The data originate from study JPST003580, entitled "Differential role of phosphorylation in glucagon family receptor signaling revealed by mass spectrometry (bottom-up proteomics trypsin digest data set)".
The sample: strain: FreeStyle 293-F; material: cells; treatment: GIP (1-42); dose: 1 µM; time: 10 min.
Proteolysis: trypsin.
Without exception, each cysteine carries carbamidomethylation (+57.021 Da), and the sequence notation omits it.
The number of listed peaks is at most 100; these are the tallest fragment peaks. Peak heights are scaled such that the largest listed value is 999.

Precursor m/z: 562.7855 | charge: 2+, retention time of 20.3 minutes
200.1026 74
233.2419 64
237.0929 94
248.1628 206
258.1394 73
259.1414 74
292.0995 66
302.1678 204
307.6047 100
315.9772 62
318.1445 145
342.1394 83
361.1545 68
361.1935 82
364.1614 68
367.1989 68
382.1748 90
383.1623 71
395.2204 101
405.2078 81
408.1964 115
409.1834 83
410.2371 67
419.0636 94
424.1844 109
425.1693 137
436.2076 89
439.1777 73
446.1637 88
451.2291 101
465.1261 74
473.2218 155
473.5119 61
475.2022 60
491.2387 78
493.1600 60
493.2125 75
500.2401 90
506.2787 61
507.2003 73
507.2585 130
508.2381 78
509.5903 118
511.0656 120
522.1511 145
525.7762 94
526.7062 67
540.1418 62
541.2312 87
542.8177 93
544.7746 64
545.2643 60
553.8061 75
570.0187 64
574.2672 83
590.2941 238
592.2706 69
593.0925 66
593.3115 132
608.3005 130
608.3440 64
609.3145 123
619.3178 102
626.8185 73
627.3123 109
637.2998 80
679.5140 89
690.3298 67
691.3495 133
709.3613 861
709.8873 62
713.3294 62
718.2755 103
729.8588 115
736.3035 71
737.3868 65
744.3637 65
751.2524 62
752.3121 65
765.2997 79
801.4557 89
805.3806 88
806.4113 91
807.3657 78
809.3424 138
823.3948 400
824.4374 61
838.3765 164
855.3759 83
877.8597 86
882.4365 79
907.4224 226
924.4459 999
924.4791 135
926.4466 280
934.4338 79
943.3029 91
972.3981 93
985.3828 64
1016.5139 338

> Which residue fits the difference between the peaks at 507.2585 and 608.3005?
The two peaks differ by 101.0420; this matches threonine (T), residue mass 101.0477.

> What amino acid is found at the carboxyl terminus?
K, that is, lysine.

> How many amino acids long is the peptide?
A total of 10 residues.

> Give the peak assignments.
mz,ion
248.1628,y2
408.1964,y3
507.2585,y4
608.3005,y5
709.3613,y6
823.3948,y7
924.4459,y8
302.1678,b3
590.2941,y5-18
691.3495,y6-18
805.3806,y7-18
907.4224,y8-17
500.2401,b5-17
361.1545,internal-TVC

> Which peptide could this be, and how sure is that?
SITNTTVCTK
Posterior probability: 0.99

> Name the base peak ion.
m/z 924.4459: y8, the last 8 residues (TNTTVCTK), charge 1+.